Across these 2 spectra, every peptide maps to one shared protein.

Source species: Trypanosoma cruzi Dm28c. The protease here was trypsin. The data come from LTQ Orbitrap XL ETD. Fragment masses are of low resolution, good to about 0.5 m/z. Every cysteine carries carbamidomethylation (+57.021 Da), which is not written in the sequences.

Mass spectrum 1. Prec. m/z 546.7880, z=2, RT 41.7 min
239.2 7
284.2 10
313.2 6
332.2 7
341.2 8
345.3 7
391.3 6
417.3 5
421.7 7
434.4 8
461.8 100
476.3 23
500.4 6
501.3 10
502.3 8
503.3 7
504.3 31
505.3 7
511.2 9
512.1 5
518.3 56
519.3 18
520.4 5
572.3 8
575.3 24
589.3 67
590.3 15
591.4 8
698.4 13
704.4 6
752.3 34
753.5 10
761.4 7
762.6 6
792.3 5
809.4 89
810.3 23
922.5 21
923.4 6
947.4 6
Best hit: GLLGYAGEANK (prob. 99%)
Annotation: 284.2 -> b3, 313.2 -> a4, 332.2 -> y3, 341.2 -> b4, 461.8 -> y9^2, 476.3 -> a5, 500.4 -> y5-18, 504.3 -> b5, 505.3 -> b5 13C, 518.3 -> y5, 519.3 -> y5 13C, 572.3 -> y6-17, 575.3 -> b6, 589.3 -> y6, 590.3 -> y6 13C, 752.3 -> y7, 753.5 -> y7 13C, 761.4 -> b8, 792.3 -> y8-17, 809.4 -> y8, 810.3 -> y8 13C, 922.5 -> y9, 923.4 -> y9 13C

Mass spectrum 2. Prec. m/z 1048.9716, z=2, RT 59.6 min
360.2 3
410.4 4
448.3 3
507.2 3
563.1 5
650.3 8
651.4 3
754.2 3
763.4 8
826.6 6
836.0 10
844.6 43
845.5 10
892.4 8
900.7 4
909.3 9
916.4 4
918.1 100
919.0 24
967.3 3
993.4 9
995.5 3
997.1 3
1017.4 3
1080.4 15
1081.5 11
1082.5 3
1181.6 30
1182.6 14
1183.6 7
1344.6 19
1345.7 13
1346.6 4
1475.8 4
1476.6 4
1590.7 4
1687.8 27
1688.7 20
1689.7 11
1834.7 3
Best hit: YVFPDMYTSTELSDATEK (prob. 99%)
Annotation: 360.2 -> y3-17, 410.4 -> b3, 448.3 -> y4, 507.2 -> b4, 563.1 -> y5, 650.3 -> y6, 651.4 -> y6 13C, 763.4 -> y7, 844.6 -> y15^2, 892.4 -> y8, 916.4 -> b7, 918.1 -> y16^2, 993.4 -> y9, 1017.4 -> b8, 1080.4 -> y10, 1081.5 -> y10 13C, 1181.6 -> y11, 1182.6 -> y11 13C, 1344.6 -> y12, 1345.7 -> y12 13C, 1475.8 -> y13, 1476.6 -> y13 13C, 1590.7 -> y14, 1687.8 -> y15, 1688.7 -> y15 13C, 1834.7 -> y16

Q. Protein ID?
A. 3,2-trans-enoyl-CoA isomerase (TCDM_03994, V5BHY9).

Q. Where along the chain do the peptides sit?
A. GLLGYAGEANK (133-143), YVFPDMYTSTELSDATEK (189-206).

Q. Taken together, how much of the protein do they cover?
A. 29 out of 278 residues (10%).